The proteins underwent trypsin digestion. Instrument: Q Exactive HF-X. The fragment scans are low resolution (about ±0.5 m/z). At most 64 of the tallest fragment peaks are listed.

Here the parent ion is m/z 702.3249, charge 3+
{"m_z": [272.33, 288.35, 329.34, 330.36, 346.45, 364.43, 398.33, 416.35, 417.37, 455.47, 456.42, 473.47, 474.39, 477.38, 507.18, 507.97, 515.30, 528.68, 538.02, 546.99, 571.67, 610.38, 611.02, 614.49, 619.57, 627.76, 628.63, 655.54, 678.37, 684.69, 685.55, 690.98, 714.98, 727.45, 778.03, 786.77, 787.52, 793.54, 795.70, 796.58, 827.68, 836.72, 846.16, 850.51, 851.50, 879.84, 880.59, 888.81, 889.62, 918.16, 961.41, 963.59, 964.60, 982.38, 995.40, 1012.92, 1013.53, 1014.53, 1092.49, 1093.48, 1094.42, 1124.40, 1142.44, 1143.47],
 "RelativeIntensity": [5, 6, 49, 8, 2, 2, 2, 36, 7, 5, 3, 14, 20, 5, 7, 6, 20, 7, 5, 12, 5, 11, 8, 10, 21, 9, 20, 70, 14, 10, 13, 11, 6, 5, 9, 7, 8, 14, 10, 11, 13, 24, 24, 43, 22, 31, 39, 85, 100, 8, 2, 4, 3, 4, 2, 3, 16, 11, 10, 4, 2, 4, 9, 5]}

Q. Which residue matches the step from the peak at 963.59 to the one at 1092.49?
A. Between the peaks lies a gap of 128.90, matching glutamate (E), for which the residue mass is 129.04.

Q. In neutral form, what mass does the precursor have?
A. A neutral mass of 2103.953 Da follows from (m/z − 1.00728) × 3.

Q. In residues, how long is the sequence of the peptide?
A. 19 residues.

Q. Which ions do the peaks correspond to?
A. y2 272.33 | b2 288.35 | y3 329.34 | y4 416.35 | y4 M+1 417.37 | b9-H2O++ or b4-NH3 473.47 | y9++ 507.18 | y5 515.30 | b10-H2O++ 538.02 | b10++ 546.99 | b11-H2O++ 619.57 | b11++ 628.63 | y6 678.37 | y7 793.54 | b15-H2O++ 836.72 | y8 850.51 | y8 M+1 851.50 | b16++ 888.81 | b9 963.59 | b9 M+1 964.60 | y9 1013.53 | y9 M+1 1014.53 | b10 1092.49 | b10 M+1 1093.48 | y10 1142.44 | y10 M+1 1143.47

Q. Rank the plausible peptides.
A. MRDSISTTAEYGDYVSGPR
How sure: 99%

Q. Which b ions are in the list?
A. b2, b9, b10, b11 and b16.

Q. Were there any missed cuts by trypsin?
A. 1, on the C-terminal side of R2.